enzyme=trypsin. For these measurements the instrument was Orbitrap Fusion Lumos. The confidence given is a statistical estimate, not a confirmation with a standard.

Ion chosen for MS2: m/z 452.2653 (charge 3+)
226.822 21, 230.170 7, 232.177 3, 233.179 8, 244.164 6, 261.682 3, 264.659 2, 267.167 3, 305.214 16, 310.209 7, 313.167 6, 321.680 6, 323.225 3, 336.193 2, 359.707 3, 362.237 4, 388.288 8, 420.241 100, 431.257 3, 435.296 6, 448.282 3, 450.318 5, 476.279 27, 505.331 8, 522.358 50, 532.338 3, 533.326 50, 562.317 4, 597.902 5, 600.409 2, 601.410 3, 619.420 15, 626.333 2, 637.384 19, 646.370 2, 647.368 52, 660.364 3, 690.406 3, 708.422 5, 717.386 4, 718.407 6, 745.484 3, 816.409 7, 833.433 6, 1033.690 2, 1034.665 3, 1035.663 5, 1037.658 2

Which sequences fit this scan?
1) (tmtpro)-N(deam)INADAK(tmtpro) (prob. 98%)

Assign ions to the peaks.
[(420.241, "b1"), (647.368, "b3"), (533.326, "b2"), (522.358, "y2"), (637.384, "y3"), (305.214, "intact tag"), (505.331, "a2"), (816.409, "b5-NH3"), (833.433, "b5"), (718.407, "b4"), (708.422, "y4"), (690.406, "y4-H2O"), (261.682, "y2²⁺")]